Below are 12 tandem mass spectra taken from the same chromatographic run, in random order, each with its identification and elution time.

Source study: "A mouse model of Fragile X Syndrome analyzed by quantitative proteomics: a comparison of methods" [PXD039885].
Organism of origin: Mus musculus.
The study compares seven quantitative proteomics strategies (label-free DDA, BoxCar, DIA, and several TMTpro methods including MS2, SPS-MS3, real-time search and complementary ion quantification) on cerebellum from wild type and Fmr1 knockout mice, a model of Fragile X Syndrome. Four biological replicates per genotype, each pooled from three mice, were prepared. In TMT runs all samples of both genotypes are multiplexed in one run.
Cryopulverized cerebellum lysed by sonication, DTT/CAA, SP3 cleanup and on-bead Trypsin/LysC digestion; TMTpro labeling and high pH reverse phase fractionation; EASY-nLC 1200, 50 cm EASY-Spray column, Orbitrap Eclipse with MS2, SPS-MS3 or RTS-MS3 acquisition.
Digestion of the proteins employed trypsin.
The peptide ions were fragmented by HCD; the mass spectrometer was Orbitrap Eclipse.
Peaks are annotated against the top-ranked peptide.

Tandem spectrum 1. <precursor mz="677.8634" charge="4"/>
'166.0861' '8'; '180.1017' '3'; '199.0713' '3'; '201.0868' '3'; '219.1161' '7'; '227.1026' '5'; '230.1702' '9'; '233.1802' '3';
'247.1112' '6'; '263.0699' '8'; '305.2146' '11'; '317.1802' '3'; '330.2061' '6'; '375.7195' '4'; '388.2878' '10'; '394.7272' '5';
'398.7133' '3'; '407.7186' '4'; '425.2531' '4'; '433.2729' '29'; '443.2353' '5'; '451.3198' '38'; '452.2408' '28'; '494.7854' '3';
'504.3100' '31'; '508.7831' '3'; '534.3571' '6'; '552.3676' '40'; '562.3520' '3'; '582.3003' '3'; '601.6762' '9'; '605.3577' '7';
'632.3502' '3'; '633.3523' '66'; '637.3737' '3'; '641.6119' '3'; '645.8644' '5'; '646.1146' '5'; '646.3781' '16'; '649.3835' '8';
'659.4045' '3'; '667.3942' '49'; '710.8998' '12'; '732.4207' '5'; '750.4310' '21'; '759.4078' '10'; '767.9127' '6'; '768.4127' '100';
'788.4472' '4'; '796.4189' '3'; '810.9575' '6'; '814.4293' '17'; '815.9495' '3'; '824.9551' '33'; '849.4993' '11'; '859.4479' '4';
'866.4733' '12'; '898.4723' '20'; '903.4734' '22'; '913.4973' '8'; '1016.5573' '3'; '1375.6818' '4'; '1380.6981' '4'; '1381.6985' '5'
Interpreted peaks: 451.3198: y1 +K[TMTpro], 552.3676: y2 +T, 667.3942: y3 +D, 814.4293: y4 +M[Oxidation], 407.7186: y4++, 913.4973: y5 +V, 433.2729: b1 +[TMTpro]-Q, 504.3100: b2 +A, 633.3523: b3 +E, 859.4479: b5 +PE, 646.3781: b6++ +K[TMTpro], 710.8998: b7++ +E, 768.4127: b8++ +D, 824.9551: b9++ +I, 898.4723: b10++ +M[Oxidation], 534.3571: y2-H2O, 649.3835: y3-H2O, 750.4310: y4-CH4SO, 796.4189: y4-H2O, 375.7195: y4-CH4SO++, 398.7133: y4-H2O++, 849.4993: y5-CH4SO, 637.3737: b6-H2O++, 815.9495: b9-H2O++, 605.3577: a3, 201.0868: AE internal, 219.1161: M[Oxidation]V-CO internal, 227.1026: EP internal, 247.1112: M[Oxidation]V internal, 263.0699: M[Oxidation]D internal, 562.3520: EK[TMTpro] internal, 659.4045: PEK[TMTpro] internal, 788.4472: EPEK[TMTpro] internal, 903.4734: PEK[TMTpro]ED internal, 1016.5573: PEK[TMTpro]EDI internal, 305.2146: intact tag
Peptide matches:
- [TMTpro]-QAEPEK[TMTpro]EDIM[Oxidation]VM[Oxidation]DTK[TMTpro] (0.99)
Elution time: 34.0 minutes

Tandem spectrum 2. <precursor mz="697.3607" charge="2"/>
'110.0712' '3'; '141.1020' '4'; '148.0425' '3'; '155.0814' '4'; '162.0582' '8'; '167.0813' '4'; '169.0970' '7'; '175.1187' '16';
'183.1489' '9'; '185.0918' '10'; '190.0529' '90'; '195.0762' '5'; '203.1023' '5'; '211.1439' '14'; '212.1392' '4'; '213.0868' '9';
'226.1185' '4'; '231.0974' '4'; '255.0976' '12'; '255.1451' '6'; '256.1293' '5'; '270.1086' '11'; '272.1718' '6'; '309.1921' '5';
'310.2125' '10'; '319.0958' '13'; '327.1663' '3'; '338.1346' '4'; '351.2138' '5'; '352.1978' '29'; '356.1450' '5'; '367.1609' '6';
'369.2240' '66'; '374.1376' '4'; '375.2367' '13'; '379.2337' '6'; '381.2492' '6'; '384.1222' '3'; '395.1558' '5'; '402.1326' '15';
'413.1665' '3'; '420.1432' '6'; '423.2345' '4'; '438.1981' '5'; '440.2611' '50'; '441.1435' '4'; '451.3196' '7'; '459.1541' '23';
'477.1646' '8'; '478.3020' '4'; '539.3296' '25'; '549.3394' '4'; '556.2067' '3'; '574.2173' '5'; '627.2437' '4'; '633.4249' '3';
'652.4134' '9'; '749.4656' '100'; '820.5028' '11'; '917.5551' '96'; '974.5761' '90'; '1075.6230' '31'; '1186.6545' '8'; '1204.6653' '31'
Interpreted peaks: 175.1187: y1 +R, 272.1718: y2 +P, 369.2240: y3 +P, 440.2611: y4 +A, 539.3296: y5 +V, 652.4134: y6 +L, 749.4656: y7 +P, 375.2367: y7++, 820.5028: y8 +A, 917.5551: y9 +P, 974.5761: y10 +G, 1075.6230: y11 +T, 1204.6653: y12 +E, 190.0529: b1 +[Acetyl]-M[Oxidation], 319.0958: b2 +E, 420.1432: b3 +T, 477.1646: b4 +G, 574.2173: b5 +P, 255.1451: y2-NH3, 351.2138: y3-H2O, 352.1978: y3-NH3, 423.2345: y4-NH3, 1186.6545: y12-H2O, 255.0976: b2-CH4SO, 356.1450: b3-CH4SO, 402.1326: b3-H2O, 413.1665: b4-CH4SO, 459.1541: b4-H2O, 556.2067: b5-H2O, 627.2437: b6-H2O, 162.0582: a1, 141.1020: PA-CO internal, 155.0814: GP internal, 169.0970: PA internal, 183.1489: PL-CO internal, 203.1023: ET-CO internal, 211.1439: PL internal, 213.0868: ET-H2O internal, 226.1185: GPA internal, 231.0974: ET internal, 256.1293: TGP internal, 310.2125: PLV internal, 327.1663: TGPA internal, 379.2337: PAPL internal, 381.2492: APLV internal, 478.3020: PAPLV internal, 549.3394: PAPLVA internal
Peptide matches:
- [Acetyl]-M[Oxidation]ETGPAPLVAPPR (0.99)
Elution time: 43.6 minutes

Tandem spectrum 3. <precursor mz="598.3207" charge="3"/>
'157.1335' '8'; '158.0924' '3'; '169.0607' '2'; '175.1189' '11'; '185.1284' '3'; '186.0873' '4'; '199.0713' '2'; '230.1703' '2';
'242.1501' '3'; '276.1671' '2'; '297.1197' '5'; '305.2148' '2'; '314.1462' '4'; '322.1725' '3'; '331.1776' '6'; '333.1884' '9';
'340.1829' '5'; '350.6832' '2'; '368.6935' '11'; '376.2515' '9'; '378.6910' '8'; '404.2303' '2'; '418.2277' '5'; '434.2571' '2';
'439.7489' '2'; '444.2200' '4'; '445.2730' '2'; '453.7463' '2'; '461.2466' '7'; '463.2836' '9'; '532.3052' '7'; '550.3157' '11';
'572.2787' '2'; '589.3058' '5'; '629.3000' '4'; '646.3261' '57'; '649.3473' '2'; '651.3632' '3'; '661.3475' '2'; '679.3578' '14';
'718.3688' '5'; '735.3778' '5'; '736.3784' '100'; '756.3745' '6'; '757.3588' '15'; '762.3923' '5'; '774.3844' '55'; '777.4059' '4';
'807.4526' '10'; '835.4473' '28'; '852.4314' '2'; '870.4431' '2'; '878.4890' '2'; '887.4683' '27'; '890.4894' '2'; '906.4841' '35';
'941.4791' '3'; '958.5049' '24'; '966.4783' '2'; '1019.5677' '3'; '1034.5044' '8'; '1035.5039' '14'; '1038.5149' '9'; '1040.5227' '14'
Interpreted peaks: 175.1189: y1 +R, 276.1671: y2 +T, 333.1884: y3 +G, 461.2466: y4 +Q, 589.3058: y5 +Q, 646.3261: y6 +G, 774.3844: y7 +Q, 887.4683: y8 +I, 958.5049: y9 +A, 376.2515: b1 +[TMTpro]-A, 463.2836: b2 +S, 550.3157: b3 +S, 679.3578: b4 +E, 736.3784: b5 +G, 835.4473: b6 +V, 906.4841: b7 +A, 1019.5677: b8 +I, 158.0924: y1-NH3, 444.2200: y4-NH3, 572.2787: y5-NH3, 629.3000: y6-NH3, 756.3745: y7-H2O, 757.3588: y7-NH3, 378.6910: y7-H2O++, 870.4431: y8-NH3, 941.4791: y9-NH3, 445.2730: b2-H2O, 532.3052: b3-H2O, 661.3475: b4-H2O, 718.3688: b5-H2O, 651.3632: a4, 807.4526: a6, 878.4890: a7, 157.1335: AI-CO internal, 185.1284: AI internal, 186.0873: QG internal, 242.1501: IQ internal, 314.1462: QGQ internal, 305.2148: intact tag
Peptide matches:
- [TMTpro]-ASSEGVAIQGQQGTR (0.99)
Elution time: 27.7 minutes

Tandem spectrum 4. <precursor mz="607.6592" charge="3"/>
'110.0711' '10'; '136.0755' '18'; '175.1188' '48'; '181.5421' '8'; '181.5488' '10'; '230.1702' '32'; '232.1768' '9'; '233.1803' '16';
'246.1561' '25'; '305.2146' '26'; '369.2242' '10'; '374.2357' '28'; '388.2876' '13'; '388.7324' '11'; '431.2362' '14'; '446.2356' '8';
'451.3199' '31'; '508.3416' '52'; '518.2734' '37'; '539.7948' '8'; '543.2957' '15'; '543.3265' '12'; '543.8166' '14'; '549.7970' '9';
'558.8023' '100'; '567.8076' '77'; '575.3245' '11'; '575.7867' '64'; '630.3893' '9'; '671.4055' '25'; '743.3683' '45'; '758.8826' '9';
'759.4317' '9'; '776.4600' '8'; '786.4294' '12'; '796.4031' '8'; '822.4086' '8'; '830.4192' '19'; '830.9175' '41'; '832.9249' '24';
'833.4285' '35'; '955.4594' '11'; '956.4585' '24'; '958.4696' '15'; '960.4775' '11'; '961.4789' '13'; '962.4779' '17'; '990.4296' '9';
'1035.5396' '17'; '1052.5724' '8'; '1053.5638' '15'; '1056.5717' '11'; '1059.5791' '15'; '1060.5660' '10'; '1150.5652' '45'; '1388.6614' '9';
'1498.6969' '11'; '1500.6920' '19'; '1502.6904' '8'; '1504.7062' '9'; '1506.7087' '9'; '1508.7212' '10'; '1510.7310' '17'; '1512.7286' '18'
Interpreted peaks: 451.3199: y1 +K[TMTpro], 508.3416: y2 +G, 671.4055: y3 +Y, 786.4294: y4 +D, 776.4600: b4, 388.7324: b4++, 1035.5396: b7 +GSD, 518.2734: b7++, 1150.5652: b8 +D, 575.7867: b8++, 630.3893: b3-NH3, 759.4317: b4-NH3, 136.0755: imm Y, 305.2146: intact tag
Peptide matches:
- [TMTpro]-RSVEGSDDYGK[TMTpro] (0.99)
Elution time: 26.2 minutes

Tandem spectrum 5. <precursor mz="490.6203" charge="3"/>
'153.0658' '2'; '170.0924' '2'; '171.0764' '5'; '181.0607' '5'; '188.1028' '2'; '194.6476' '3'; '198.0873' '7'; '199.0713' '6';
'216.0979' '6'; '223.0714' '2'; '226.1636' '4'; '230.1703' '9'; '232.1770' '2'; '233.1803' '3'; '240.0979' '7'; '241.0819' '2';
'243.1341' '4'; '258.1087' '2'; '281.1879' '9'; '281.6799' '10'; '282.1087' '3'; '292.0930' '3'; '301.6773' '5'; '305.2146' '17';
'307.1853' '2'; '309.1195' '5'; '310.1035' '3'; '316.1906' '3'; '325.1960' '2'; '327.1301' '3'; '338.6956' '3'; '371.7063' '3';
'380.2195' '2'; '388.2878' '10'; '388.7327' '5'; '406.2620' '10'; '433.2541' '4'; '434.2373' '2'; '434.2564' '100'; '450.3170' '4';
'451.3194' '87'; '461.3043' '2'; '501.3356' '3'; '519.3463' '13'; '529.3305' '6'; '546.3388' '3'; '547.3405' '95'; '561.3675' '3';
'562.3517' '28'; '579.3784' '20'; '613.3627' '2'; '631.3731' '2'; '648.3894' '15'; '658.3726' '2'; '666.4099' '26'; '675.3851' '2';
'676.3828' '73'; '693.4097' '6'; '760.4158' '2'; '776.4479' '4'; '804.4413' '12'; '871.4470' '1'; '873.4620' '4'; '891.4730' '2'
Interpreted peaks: 451.3194: y1 +K[TMTpro], 226.1636: y1++, 579.3784: y2 +Q, 666.4099: y3 +S, 434.2564: b1 +[TMTpro]-E, 547.3405: b2 +L, 676.3828: b3 +E, 804.4413: b4 +Q, 891.4730: b5 +S, 561.3675: y2-H2O, 562.3517: y2-NH3, 281.6799: y2-NH3++, 325.1960: y3-NH3++, 388.7327: y4-H2O++, 529.3305: b2-H2O, 658.3726: b3-H2O, 873.4620: b5-H2O, 406.2620: a1, 519.3463: a2, 648.3894: a3, 776.4479: a4, 188.1028: QS-CO internal, 198.0873: QS-H2O internal, 216.0979: QS internal, 240.0979: EQ-H2O internal, 243.1341: LE internal, 258.1087: EQ internal, 305.2146: intact tag
Peptide matches:
- [TMTpro]-ELEQSQK[TMTpro] (0.99)
Elution time: 29.2 minutes

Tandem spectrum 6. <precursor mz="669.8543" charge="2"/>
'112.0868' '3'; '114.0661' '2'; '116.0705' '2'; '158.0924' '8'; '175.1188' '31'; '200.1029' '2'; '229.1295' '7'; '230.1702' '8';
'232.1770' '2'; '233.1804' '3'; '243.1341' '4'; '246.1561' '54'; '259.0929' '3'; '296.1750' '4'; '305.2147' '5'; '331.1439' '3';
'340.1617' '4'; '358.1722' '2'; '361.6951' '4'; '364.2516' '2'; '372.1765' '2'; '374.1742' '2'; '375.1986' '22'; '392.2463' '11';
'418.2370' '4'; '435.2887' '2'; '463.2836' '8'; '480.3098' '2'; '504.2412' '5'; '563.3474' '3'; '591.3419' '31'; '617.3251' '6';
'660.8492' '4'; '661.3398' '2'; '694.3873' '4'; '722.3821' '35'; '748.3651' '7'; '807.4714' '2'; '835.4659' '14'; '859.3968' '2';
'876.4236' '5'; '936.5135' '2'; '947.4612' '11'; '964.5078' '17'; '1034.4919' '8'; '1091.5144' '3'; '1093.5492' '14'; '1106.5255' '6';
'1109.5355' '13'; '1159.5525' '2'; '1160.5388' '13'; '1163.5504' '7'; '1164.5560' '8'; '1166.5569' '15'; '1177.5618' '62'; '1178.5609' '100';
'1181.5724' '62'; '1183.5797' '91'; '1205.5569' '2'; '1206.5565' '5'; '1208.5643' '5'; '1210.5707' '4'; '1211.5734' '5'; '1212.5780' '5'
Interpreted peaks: 175.1188: y1 +R, 246.1561: y2 +A, 375.1986: y3 +E, 504.2412: y4 +E, 617.3251: y5 +L, 748.3651: y6 +M, 876.4236: y7 +Q, 947.4612: y8 +A, 392.2463: b1 +[TMTpro]-S, 463.2836: b2 +A, 591.3419: b3 +Q, 722.3821: b4 +M, 835.4659: b5 +L, 964.5078: b6 +E, 1093.5492: b7 +E, 158.0924: y1-NH3, 229.1295: y2-NH3, 358.1722: y3-NH3, 859.3968: y7-NH3, 364.2516: a1, 435.2887: a2, 563.3474: a3, 694.3873: a4, 807.4714: a5, 936.5135: a6, 660.8492: prec-H2O++, 661.3398: prec-NH3++, 331.1439: AQM internal, 372.1765: LEE internal, 374.1742: MLE internal, 112.0868: imm R-NH3, 305.2147: intact tag
Peptide matches:
- [TMTpro]-SAQMLEEAR (0.99)
Elution time: 33.1 minutes

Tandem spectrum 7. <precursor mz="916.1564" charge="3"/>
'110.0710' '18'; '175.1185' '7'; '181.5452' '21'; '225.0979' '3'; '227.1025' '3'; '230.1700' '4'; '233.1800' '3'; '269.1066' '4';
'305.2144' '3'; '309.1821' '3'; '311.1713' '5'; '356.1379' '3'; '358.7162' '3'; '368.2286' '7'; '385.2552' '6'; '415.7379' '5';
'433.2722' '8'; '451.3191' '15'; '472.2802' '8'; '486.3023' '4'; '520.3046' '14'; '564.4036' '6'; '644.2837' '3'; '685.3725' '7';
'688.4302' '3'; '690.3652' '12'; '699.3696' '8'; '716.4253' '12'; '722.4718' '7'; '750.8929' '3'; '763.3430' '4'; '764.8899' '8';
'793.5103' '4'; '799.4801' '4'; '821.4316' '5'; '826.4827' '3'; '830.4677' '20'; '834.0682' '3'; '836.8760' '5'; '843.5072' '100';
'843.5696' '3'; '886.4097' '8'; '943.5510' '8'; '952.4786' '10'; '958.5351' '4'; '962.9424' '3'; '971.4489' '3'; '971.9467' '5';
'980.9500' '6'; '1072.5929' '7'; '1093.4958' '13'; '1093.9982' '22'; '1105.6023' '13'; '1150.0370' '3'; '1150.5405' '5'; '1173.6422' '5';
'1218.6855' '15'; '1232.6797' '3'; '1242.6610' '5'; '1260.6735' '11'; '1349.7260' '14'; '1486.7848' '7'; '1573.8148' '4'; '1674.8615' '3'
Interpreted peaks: 175.1185: y1 +R, 385.2552: y3 +PL, 486.3023: y4 +T, 843.5072: y7 +PFL, 958.5351: y8 +D, 1105.6023: y9 +F, 1218.6855: y10 +I, 1349.7260: y11 +M, 1486.7848: y12 +H, 1573.8148: y13 +S, 1674.8615: y14 +T, 433.2722: b1 +[TMTpro]-Q, 520.3046: b2 +S, 716.4253: b4 +PV, 830.4677: b5 +N, 943.5510: b6 +I, 1072.5929: b7 +E, 1173.6422: b8 +T, 1260.6735: b9 +S, 699.3696: b10++ +H, 764.8899: b11++ +M, 821.4316: b12++ +I, 952.4786: b14++ +FD, 368.2286: y3-NH3, 826.4827: y7-NH3, 1242.6610: b9-H2O, 690.3652: b10-H2O++, 688.4302: a4, 1232.6797: a9, 225.0979: SH internal, 269.1066: HM internal, 311.1713: PVN internal, 356.1379: SHM internal, 110.0710: imm H, 305.2144: intact tag
Peptide matches:
- [TMTpro]-QSPVNIETSHMIFDPFLTPLR (0.99)
Elution time: 62.0 minutes

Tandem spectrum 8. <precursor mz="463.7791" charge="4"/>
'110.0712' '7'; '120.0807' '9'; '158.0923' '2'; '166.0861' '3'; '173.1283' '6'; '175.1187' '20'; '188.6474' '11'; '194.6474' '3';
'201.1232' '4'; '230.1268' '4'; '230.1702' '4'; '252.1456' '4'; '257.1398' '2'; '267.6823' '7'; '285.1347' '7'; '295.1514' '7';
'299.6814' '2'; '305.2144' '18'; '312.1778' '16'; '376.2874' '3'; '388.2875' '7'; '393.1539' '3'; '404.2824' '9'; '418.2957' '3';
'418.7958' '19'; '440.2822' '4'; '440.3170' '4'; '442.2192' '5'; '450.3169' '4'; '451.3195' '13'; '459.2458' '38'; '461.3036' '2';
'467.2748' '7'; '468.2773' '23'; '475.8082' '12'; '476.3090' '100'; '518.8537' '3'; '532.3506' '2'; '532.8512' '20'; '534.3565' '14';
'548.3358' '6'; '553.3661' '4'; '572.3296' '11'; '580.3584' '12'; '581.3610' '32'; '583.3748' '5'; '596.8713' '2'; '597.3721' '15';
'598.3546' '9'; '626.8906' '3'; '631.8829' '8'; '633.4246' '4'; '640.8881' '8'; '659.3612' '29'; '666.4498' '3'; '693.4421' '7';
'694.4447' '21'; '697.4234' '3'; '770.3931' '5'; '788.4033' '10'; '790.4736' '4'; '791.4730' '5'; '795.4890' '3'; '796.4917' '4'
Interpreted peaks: 175.1187: y1 +R, 312.1778: y2 +H, 459.2458: y3 +F, 230.1268: y3++, 572.3296: y4 +L, 659.3612: y5 +S, 788.4033: y6 +E, 404.2824: b1 +[TMTpro]-V, 418.7958: b2++ +K[TMTpro], 476.3090: b3++ +D, 532.8512: b4++ +L, 597.3721: b5++ +E, 640.8881: b6++ +S, 697.4234: b7++ +L, 158.0923: y1-NH3, 295.1514: y2-NH3, 442.2192: y3-NH3, 770.3931: y6-H2O, 631.8829: b6-H2O++, 376.2874: a1, 173.1283: SL-CO internal, 201.1232: SL internal, 257.1398: FH-CO internal, 285.1347: FH internal, 548.3358: K[TMTpro]D internal, 110.0712: imm H, 120.0807: imm F, 305.2144: intact tag
Peptide matches:
- [TMTpro]-VK[TMTpro]DLESLFHR (0.99)
Elution time: 46.4 minutes

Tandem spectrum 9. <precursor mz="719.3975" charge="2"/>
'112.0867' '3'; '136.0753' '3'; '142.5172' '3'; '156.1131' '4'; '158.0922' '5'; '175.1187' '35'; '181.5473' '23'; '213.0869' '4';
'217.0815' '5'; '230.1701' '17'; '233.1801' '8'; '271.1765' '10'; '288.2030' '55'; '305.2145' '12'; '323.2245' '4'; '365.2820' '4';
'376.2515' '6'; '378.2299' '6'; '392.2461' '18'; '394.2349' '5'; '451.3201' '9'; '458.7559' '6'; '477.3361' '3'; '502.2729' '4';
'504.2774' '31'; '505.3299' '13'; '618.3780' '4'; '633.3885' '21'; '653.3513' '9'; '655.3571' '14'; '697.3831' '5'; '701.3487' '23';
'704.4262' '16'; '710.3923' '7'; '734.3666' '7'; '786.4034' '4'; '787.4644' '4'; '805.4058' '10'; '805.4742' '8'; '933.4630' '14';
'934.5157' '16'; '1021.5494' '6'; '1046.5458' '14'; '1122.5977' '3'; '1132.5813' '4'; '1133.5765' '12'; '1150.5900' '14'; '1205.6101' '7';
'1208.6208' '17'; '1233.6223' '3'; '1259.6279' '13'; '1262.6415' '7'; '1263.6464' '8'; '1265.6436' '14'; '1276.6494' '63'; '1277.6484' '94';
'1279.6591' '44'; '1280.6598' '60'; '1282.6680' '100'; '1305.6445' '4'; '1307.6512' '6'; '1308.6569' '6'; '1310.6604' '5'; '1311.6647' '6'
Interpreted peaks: 175.1187: y1 +R, 288.2030: y2 +L, 504.2774: y4 +SE, 734.3666: y6 +TE, 805.4058: y7 +A, 933.4630: y8 +Q, 1046.5458: y9 +L, 392.2461: b1 +[TMTpro]-S, 505.3299: b2 +L, 633.3885: b3 +Q, 704.4262: b4 +A, 805.4742: b5 +T, 934.5157: b6 +E, 1021.5494: b7 +S, 1150.5900: b8 +E, 158.0922: y1-NH3, 271.1765: y2-NH3, 787.4644: b5-H2O, 1132.5813: b8-H2O, 477.3361: a2, 1122.5977: a8, 710.3923: prec-H2O++, 112.0867: imm R-NH3, 305.2145: intact tag
Peptide matches:
- [TMTpro]-SLQATESELR (0.99)
Elution time: 34.9 minutes

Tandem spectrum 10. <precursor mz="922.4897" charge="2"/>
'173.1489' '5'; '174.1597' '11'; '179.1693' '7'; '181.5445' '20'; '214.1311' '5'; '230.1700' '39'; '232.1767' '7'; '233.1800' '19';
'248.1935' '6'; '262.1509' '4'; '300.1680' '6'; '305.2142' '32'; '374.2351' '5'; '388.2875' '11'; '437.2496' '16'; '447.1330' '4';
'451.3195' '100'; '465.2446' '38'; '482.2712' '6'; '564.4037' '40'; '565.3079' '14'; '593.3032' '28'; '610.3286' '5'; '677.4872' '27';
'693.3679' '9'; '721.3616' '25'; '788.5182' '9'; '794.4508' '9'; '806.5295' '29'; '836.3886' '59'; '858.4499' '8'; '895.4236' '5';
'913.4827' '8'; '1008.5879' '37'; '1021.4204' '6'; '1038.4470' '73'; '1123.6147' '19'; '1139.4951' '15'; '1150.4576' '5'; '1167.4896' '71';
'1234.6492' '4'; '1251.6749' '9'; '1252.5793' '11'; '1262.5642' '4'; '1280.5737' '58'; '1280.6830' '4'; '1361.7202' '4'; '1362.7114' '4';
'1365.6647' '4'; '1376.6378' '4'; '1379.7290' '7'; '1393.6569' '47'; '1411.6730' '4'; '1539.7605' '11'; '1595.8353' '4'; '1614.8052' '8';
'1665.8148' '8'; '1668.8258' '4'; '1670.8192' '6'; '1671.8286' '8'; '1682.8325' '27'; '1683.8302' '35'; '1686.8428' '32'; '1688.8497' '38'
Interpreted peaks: 451.3195: y1 +K[TMTpro], 564.4037: y2 +L, 677.4872: y3 +L, 806.5295: y4 +E, 1008.5879: y6 +SD, 1123.6147: y7 +D, 1251.6749: y8 +Q, 1379.7290: y9 +Q, 465.2446: b1 +[TMTpro]-C[Carbamidomethyl], 593.3032: b2 +Q, 721.3616: b3 +Q, 836.3886: b4 +D, 1038.4470: b6 +SD, 1167.4896: b7 +E, 1280.5737: b8 +L, 1393.6569: b9 +L, 788.5182: y4-H2O, 1234.6492: y8-NH3, 1361.7202: y9-H2O, 1362.7114: y9-NH3, 1021.4204: b6-NH3, 1150.4576: b7-NH3, 1262.5642: b8-H2O, 1376.6378: b9-NH3, 437.2496: a1, 565.3079: a2, 693.3679: a3, 1139.4951: a7, 1252.5793: a8, 1365.6647: a9, 913.4827: prec-H2O++, 447.1330: DSDE internal, 305.2142: intact tag
Peptide matches:
- [TMTpro]-C[Carbamidomethyl]QQDSDELLK[TMTpro] (0.99)
Elution time: 38.2 minutes

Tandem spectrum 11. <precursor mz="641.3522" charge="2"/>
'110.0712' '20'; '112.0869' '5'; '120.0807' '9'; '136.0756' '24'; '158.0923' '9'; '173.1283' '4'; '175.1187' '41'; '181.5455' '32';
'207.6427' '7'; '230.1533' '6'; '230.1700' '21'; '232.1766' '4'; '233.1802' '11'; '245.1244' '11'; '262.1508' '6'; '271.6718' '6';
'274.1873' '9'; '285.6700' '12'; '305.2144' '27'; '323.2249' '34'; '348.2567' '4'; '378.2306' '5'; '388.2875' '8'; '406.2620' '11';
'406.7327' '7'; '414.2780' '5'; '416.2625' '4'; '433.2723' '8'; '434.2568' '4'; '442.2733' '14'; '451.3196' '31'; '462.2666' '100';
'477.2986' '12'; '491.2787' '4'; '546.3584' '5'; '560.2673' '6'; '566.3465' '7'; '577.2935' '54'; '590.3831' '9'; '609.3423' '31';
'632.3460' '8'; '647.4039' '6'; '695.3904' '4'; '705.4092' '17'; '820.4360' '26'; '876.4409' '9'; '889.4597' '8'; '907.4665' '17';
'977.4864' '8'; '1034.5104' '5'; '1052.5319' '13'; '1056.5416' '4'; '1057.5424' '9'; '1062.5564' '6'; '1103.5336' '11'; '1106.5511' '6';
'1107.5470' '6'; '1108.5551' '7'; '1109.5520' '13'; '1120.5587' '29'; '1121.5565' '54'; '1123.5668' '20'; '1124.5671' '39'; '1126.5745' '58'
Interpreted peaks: 175.1187: y1 +R, 262.1508: y2 +S, 462.2666: y4 +SL, 577.2935: y5 +D, 876.4409: y8 +AID, 406.2620: b1 +[TMTpro]-T, 477.2986: b2 +A, 590.3831: b3 +I, 705.4092: b4 +D, 820.4360: b5 +D, 907.4665: b6 +S, 158.0923: y1-NH3, 245.1244: y2-NH3, 560.2673: y5-NH3, 889.4597: b6-H2O, 632.3460: prec-H2O++, 112.0869: imm R-NH3, 305.2144: intact tag
Peptide matches:
- [TMTpro]-TAIDDSLSR (0.99)
Elution time: 33.8 minutes

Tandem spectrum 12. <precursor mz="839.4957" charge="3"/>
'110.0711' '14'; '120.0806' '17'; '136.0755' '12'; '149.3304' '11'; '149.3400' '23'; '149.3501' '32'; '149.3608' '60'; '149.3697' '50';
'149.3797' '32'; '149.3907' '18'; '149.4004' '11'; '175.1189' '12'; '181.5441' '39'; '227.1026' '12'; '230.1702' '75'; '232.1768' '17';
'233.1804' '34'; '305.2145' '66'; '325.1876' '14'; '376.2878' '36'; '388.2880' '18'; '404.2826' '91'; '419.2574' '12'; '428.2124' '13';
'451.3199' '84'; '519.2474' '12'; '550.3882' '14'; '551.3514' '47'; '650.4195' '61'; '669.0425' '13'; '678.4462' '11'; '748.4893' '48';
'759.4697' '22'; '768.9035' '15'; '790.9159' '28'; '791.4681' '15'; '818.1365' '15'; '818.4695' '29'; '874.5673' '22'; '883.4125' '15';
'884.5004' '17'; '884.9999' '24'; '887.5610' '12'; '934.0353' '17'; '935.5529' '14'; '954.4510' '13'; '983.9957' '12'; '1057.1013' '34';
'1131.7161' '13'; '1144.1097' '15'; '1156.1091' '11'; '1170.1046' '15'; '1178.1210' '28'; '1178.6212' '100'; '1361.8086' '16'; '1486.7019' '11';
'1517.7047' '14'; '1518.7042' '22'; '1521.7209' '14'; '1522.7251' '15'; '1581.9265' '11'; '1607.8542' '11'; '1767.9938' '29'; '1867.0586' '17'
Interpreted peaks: 451.3199: y1 +K[TMTpro], 748.4893: y4 +PSL, 1131.7161: y7 +VQR, 1581.9265: y11, 791.4681: y11++, 1767.9938: y13 +GE, 884.5004: y13++, 1867.0586: y14 +V, 934.0353: y14++, 1057.1013: y16++ +FV, 404.2826: b1 +[TMTpro]-V, 551.3514: b2 +F, 650.4195: b3 +V, 935.5529: b6 +VGE, 884.9999: b13++, 887.5610: y5-NH3, 376.2878: a1, 120.0806: imm F, 136.0755: imm Y, 305.2145: intact tag
Peptide matches:
- [TMTpro]-VFVVGESYTVVQRPSLK[TMTpro] (0.99)
Elution time: 49.5 minutes